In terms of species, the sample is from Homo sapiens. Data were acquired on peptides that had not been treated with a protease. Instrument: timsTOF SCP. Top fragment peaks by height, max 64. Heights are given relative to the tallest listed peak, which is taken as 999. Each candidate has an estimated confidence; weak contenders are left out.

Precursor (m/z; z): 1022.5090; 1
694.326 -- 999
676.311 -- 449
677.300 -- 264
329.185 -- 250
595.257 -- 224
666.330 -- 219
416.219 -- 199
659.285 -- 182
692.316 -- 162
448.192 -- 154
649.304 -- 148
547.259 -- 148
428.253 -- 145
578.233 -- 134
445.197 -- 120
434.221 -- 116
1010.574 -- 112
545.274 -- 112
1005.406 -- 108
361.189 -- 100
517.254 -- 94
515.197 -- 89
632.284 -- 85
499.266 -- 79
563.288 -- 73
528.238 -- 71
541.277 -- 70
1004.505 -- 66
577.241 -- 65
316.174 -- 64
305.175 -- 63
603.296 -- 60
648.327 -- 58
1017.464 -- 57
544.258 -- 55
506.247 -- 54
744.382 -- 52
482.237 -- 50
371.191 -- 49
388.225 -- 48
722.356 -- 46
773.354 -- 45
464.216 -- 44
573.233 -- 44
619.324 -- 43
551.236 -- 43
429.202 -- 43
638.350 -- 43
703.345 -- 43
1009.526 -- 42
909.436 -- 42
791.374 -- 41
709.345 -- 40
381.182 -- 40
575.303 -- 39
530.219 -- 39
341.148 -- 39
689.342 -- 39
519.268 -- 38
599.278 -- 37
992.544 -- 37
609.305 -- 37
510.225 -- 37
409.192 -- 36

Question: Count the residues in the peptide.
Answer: Peptide length = 9 residues.

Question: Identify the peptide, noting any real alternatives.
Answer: FMTTNVPNV (99%)

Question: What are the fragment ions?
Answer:
y3	329.185
y4	428.253
y7	744.382
b5	595.257
b6	694.326
b7	791.374
b5-H2O	577.241
b5-NH3	578.233
b6-H2O	676.311
b6-NH3	677.300
b7-H2O	773.354
a6	666.330
p-H2O	1004.505
TTNV internal	416.219
MTTN internal	448.192

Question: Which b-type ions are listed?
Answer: b5, b6 and b7.

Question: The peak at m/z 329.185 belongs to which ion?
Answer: mz=329.185; ion=y3; description=the last 3 residues (PNV), charge 1+